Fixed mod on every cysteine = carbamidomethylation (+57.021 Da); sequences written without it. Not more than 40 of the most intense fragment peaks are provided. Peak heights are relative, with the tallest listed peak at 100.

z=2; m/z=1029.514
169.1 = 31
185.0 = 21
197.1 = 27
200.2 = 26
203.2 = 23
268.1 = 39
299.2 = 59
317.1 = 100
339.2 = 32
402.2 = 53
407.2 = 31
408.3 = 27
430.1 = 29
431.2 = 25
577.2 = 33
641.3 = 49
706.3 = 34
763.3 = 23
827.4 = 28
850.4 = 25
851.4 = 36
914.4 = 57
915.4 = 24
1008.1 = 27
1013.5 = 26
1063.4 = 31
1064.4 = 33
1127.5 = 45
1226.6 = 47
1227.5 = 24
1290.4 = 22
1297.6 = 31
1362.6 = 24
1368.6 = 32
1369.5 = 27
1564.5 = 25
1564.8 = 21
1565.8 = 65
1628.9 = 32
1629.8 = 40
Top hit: TTNLPVAAYNVSGEYAM[+15.9949]IK (high)
PTMs: oxidation on M17
Explained intensity: 42%
Source protein: Delta-aminolevulinic acid dehydratase (Tery_4608, Q10VZ2)
Position in protein: 273-291
Organism: Trichodesmium erythraeum
Residues the ladder does not order: P5-Y9, G13-E14, Y15-A16, M17-K19
What each peak is: 407.2 y3 +M[+15.9949]IK; 641.3 y5 +YA; 827.4 y7 +GE; 914.4 y8 +S; 1013.5 y9 +V; 1127.5 y10 +N; 1628.9 y15; 203.2 b2 +TT; 317.1 b3 +N; 430.1 b4 +L; 185.0 b2-H2O; 299.2 b3-H2O; 402.2 a4; 915.4 y8 iso1

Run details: The sample was obtained from Trichodesmium erythraeum IMS101. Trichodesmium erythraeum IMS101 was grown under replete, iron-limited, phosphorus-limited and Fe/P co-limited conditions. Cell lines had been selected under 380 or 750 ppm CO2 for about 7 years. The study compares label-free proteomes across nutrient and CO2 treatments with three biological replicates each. Experimental condition: strain: IMS101. Digestion enzyme: trypsin. Data were collected on Orbitrap Fusion. Fragment tolerance: 0.5 m/z.